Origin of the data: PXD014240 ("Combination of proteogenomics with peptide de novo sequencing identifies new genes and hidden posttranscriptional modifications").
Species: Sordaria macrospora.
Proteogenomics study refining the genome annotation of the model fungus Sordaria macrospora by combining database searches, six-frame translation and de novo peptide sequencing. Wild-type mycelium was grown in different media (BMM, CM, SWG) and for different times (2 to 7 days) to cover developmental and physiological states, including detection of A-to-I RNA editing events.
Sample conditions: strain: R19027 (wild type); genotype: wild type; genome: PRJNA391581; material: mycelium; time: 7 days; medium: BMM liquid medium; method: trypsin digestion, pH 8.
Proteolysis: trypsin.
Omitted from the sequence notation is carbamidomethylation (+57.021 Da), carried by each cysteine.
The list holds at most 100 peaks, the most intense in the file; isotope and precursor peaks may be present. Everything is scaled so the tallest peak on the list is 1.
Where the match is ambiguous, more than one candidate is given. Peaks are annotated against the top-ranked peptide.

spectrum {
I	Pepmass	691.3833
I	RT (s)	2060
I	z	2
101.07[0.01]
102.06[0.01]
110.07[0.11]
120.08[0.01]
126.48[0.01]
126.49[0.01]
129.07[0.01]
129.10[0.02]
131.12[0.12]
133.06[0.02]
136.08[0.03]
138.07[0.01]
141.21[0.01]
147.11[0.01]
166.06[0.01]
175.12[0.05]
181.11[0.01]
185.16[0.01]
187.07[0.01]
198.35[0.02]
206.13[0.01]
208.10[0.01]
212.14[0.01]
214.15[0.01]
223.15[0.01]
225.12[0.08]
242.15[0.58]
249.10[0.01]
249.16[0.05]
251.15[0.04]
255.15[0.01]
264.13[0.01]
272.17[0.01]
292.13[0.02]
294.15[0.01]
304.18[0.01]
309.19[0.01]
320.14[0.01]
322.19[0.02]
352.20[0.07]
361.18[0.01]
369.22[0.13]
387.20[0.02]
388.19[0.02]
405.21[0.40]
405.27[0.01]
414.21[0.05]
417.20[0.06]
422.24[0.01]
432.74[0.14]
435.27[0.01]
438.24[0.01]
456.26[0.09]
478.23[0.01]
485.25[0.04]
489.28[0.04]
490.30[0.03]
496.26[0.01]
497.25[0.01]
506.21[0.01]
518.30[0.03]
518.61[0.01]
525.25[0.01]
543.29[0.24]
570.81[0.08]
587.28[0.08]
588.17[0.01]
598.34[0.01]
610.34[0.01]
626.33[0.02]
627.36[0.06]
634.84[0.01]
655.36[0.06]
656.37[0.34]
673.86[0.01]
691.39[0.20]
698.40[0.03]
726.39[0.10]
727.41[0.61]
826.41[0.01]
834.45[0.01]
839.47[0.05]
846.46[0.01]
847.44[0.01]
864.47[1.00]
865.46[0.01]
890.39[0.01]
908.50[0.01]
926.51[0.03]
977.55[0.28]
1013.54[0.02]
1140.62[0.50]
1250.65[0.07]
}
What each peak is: y1 +R 175.12, y2 +P 272.17, y3 +P 369.22, y4 +S 456.26, y5 +S 543.29, y6 +L 656.37, y7 +A 727.41, y8 +H 864.47, y8 2+ 432.74, y9 +I 977.55, y9 2+ 489.28, y10 +Y 1140.62, y10 2+ 570.81, y11 2+ +Q 634.84, b2 +LQ 242.15, b3 +Y 405.21, b4 +I 518.30, b5 +H 655.36, b6 +A 726.39, b7 +L 839.47, b8 +S 926.51, b9 +S 1013.54, y2-NH3 255.15, y3-NH3 352.20, y4-H2O 438.24, y8-H2O 846.46, y8-NH3 847.44, y11-NH3 2+ 626.33, b2-NH3 225.12, b3-H2O 387.20, b3-NH3 388.19, b8-H2O 908.50, a2 214.15, a4 490.30, a5 627.36, a6 698.40, parent 2+ 691.39, int. IH-CO 223.15, int. IH 251.15, int. QY-CO 264.13, int. QY 292.13, int. IHA 322.19, int. YIH 414.21, int. IHAL 435.27, int. YIHA 485.25, Q immonium 101.07, H immonium 110.07, Y immonium 136.08
Call: LQYIHALSSPPR
Confidence in the match: very high, 99%
Chemical formula: C63H100N18O17
Matched intensity: 88%
Bonds covered: 11 of 11
Protein: TPR repeat-containing protein (SMACR_07281, A0A8S8ZLY3)
Protein positions: 477-488